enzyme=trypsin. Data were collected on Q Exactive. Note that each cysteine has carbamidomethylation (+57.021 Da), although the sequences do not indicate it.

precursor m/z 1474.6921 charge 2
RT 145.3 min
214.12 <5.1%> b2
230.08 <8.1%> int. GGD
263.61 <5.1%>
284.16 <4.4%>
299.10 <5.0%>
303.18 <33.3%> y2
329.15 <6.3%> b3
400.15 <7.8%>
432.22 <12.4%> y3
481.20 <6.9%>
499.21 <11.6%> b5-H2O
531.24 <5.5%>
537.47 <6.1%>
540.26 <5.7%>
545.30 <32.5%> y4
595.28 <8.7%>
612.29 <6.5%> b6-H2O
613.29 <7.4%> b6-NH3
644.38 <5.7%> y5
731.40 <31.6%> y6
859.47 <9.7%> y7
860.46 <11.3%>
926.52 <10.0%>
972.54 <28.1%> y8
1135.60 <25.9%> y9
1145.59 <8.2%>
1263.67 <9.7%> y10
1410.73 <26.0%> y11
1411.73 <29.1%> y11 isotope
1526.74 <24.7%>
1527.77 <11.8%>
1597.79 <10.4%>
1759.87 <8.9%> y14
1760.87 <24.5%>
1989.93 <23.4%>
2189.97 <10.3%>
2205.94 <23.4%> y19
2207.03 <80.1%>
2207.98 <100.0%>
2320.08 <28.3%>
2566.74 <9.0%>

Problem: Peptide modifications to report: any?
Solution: No, none to report.

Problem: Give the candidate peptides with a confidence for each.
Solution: VNDSTIIGCGGDYADFQYLQSVIEQR
Certainty: 0.99